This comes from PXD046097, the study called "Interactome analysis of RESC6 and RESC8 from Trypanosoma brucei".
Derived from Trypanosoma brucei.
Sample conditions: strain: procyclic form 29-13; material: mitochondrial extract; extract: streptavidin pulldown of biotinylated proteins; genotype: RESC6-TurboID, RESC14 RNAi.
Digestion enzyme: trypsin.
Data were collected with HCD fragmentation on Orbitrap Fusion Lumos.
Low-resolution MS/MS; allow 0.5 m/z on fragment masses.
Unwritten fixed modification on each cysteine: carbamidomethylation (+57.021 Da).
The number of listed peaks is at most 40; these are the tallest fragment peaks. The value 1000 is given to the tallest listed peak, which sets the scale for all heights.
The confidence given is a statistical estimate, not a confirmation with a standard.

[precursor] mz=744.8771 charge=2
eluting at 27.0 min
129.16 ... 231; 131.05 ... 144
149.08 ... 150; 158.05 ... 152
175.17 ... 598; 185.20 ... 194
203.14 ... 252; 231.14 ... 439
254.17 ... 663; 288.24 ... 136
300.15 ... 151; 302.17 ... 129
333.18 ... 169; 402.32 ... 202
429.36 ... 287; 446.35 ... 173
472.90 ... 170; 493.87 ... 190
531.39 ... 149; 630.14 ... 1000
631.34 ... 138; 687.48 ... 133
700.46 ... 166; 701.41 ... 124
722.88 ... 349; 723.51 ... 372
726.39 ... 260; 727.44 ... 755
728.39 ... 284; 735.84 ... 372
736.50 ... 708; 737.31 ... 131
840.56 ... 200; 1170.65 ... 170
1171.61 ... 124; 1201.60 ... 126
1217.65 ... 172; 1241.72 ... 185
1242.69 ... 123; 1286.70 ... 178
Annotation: y1 at 175.17 | y2 at 288.24 | y3 at 402.32 | y4 at 531.39 | y5 at 687.48 | y7++ at 429.36 | y8++ at 493.87 | y11++ at 630.14 | b2 at 231.14 | b3 at 302.17 | b11 at 1201.60 | y1-NH3 at 158.05 | y6-H2O at 726.39 | y7-NH3 at 840.56 | y10-NH3 at 1170.65 | y11-NH3 at 1241.72 | a2 at 203.14 | a12 at 1286.70 | b7-H2O or y6-NH3 at 727.44 | prec-H2O++ at 735.84 | y10-NH3 13C at 1171.61 | y11-NH3 13C at 1242.69
Peptide: TEASNELGRENLR - very high, 99%
Modified residues: none
Molecular formula: C59H101N21O24
Calculated mass: 1487.7328 Da
Matched intensity: 58%
Bonds covered: 9 of 12
From protein: Uncharacterized protein (Tb10.26.0630, Q389K6)
Neutral mass: 1487.740 Da
Order not fixed by the main ion series: T1-E2, S4-N5, L7-G8